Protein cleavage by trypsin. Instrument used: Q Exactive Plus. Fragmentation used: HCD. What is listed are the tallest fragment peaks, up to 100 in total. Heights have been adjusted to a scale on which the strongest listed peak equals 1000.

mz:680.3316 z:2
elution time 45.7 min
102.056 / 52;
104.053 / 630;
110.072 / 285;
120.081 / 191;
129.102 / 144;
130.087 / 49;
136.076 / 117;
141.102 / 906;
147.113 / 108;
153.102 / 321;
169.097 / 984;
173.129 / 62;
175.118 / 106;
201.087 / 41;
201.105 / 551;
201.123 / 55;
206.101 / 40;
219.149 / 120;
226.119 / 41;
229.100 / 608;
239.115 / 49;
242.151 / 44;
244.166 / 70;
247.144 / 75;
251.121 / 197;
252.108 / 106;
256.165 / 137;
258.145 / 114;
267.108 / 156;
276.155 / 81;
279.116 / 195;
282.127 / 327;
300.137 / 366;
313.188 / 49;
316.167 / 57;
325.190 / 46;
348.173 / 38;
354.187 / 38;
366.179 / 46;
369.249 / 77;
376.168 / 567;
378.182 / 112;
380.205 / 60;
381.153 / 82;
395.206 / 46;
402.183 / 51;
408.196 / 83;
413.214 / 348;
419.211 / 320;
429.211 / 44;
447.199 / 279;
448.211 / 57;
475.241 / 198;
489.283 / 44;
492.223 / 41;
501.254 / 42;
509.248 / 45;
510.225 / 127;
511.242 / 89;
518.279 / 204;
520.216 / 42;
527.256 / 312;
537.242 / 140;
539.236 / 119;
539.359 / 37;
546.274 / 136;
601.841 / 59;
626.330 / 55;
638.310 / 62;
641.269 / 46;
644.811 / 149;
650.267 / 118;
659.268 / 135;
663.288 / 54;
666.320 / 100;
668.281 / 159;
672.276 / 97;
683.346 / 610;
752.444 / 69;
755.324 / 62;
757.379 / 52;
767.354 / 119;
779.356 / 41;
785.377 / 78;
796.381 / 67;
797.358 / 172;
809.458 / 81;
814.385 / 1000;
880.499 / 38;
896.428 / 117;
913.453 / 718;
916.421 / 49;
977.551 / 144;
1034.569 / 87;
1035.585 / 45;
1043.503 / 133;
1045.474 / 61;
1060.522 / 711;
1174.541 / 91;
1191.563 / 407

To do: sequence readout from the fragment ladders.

Precursor record: m/z 680.3316 | charge 2+ | neutral mass 1358.649 Da.

y ladder from the C-terminus, baseline water + proton = 19.018:
y1 147.113: +128.095 = K
y2 276.155: +129.042 = E
y3 413.214: +137.059 = H
y4 527.256: +114.042 = N
y5 626.330: +99.074 = V
y6 683.346: +57.016 = G
y7 814.385: +131.039 = M
y8 913.453: +99.068 = V
y9 1060.522: +147.069 = F
y10 1191.563: +131.041 = M
Interval from the last y ion to the full peptide (MH+): 168.09 = a gap (could be A + P, in either order)

Start at 1.007 (a proton) and follow the b series from the N-terminus:
b2 169.097: +168.090 = a gap (could be A + P, in either order)
b3 300.137: +131.040 = M
b5 546.274: +246.137 = a gap (could be F + V, in either order)

Sequence with mass gaps: [168.090]MFVMGVNHEK.

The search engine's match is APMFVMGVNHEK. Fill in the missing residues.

AP accounts for the 168.090 gap (calc. 168.090).
Peptide mass: 1358.648 Da (calculated).

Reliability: secure
Ions assigned:
- 147.11: y1
- 276.16: y2
- 413.21: y3
- 527.26: y4
- 626.33: y5
- 683.35: y6
- 814.39: y7
- 913.45: y8
- 1060.52: y9
- 1191.56: y10
- 644.81: y11++
- 169.10: b2
- 300.14: b3
- 546.27: b5
- 129.10: y1-H2O
- 130.09: y1-NH3
- 258.15: y2-H2O
- 395.21: y3-H2O
- 509.25: y4-H2O
- 510.23: y4-NH3
- 666.32: y6-NH3
- 796.38: y7-H2O
- 797.36: y7-NH3
- 896.43: y8-NH3
- 1043.50: y9-NH3
- 1174.54: y10-NH3
- 282.13: b3-H2O
- 141.10: a2
- 518.28: a5
- 201.11: int(PM-CO)
- 219.15: int(FV-CO)
- 229.10: int(PM)
- 239.12: int(HE-CO)
- 247.14: int(FV)
- 251.12: int(MF-CO)
- 252.11: int(NH)
- 267.11: int(HE)
- 279.12: int(MF)
- 376.17: int(PMF)
- 378.18: int(MFV)
- 381.15: int(NHE)
- 402.18: int(MGVN)
- 408.20: int(GVNH)
- 102.06: E immonium
- 104.05: M immonium
- 110.07: H immonium
- 120.08: F immonium